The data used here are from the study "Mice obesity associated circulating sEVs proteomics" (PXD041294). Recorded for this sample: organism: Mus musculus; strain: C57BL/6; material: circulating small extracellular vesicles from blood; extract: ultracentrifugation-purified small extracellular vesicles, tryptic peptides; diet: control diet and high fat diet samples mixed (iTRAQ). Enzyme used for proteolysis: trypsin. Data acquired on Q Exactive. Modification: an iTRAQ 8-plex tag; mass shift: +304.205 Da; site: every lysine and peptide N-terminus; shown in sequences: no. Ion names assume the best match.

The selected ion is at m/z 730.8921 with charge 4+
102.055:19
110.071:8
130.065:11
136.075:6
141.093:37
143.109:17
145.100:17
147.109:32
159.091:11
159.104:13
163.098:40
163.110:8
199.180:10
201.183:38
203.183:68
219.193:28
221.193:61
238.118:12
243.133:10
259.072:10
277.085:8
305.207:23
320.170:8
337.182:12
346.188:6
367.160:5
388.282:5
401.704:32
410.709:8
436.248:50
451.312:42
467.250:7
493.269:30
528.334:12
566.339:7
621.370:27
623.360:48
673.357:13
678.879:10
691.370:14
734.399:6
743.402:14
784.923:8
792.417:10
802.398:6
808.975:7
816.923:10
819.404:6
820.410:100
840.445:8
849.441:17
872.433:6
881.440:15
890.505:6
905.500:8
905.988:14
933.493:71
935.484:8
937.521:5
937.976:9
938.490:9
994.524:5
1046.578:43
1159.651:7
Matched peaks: 451.312 (y1 +K); 566.339 (y2 +D); 623.360 (y3 +G); 528.334 (y4++ +K); 621.370 (y5++ +W); 678.879 (y6++ +D); 743.402 (y7++ +E); 816.923 (y8++ +M[Oxidation]); 881.440 (y9++ +E); 937.976 (y10++ +I); 994.524 (y11++ +L); 436.248 (b1 +M); 493.269 (b2 +G); 691.370 (b4 +PT); 820.410 (b5 +E); 933.493 (b6 +L); 1046.578 (b7 +L); 1159.651 (b8 +I); 734.399 (y7-H2O++); 784.923 (y8-CH4SO++); 849.441 (y9-CH4SO++); 872.433 (y9-H2O++); 905.988 (y10-CH4SO++); 673.357 (b4-H2O); 802.398 (b5-H2O); 792.417 (a5); 905.500 (a6); 243.133 (internal EL); 102.055 (imm E); 159.091 (imm W); 305.207 (intact tag)
Proposed peptides: {"MGPTELLIEM[Oxidation]EDWKGDK": "very high, 99%"}
Error: -3.3 ppm
Share of listed intensity explained: 54%
Backbone bonds with an ion: 15 of 16
Precursor neutral mass: 2919.539 Da